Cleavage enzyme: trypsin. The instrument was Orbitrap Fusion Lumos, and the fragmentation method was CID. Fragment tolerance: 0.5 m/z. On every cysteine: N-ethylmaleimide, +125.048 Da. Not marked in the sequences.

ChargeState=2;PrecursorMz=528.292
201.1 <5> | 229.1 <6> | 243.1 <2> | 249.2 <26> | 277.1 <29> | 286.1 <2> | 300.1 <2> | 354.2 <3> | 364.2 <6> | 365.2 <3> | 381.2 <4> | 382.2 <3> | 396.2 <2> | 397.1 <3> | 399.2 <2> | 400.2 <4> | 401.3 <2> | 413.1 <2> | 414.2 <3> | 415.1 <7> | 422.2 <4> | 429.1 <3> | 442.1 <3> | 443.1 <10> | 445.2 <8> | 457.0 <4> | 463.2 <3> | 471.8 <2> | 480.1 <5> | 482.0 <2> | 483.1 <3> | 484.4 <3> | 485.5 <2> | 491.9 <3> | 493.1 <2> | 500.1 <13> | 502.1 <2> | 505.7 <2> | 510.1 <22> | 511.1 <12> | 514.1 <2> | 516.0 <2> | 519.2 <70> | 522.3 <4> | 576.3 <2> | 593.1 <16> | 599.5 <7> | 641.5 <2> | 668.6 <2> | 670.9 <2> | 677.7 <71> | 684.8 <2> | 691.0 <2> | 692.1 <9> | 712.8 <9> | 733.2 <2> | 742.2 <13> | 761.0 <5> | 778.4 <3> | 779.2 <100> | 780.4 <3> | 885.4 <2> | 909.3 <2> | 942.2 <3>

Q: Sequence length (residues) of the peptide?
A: Residue count: 9.

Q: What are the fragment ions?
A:
- 480.1: y4
- 593.1: y5
- 692.1: y6
- 779.2: y7
- 277.1: b2
- 364.2: b3
- 909.3: b8
- 445.2: b4-18
- 249.2: a2
- 519.2: precursor-18(2+)
- 780.4: y7 iso1

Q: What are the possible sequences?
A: LYSVIDAFK
Probability correct: 99%

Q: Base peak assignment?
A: m/z 779.2, ion y7, the last 7 residues (SVIDAFK), charge 1+.